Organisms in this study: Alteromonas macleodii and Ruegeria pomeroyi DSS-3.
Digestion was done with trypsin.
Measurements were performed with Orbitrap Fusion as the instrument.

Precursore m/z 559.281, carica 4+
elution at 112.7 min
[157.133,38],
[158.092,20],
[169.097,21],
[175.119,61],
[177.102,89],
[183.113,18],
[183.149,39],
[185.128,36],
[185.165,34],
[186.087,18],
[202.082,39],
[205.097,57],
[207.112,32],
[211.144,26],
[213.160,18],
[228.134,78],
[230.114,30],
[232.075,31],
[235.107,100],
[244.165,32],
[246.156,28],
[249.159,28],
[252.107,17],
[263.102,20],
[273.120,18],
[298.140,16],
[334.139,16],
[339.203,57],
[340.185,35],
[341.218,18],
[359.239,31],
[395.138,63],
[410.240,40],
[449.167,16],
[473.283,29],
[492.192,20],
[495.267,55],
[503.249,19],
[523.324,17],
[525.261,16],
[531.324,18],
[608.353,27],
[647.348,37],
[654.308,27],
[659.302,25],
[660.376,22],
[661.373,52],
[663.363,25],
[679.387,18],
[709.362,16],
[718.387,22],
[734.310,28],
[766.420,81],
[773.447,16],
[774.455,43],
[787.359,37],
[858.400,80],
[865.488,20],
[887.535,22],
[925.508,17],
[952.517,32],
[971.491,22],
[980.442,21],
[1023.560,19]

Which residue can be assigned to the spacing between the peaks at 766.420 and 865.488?
Here the gap is 99.068, a match for valine (V) with its residue mass of 99.068.

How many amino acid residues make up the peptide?
Residues: 21.

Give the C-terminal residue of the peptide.
Lysine, K.

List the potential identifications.
C[+57.0215]AYPLEYISNASVSALGGHPK (prob. 0.90)

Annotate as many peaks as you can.
228.134 int(LGG); 232.075 b2+; 244.165 y2+; 252.107 int(GGH); 273.120 int(SNA); 340.185 int(PLE); 395.138 b3+; 492.192 b4+; 495.267 y5+; 503.249 int(YPLE); 608.353 y6+; 679.387 y7+; 734.310 b6+; 766.420 y8+; 865.488 y9+; 952.517 y10+; 1023.560 y11+
Looks chimeric with: GFEDPIQAIAG, charge 2, m/z 559.28; its peaks: 205.097 b2+; 334.139 b3+; 449.167 b4+; 659.302 b6+; 787.359 b7+; 858.400 b8+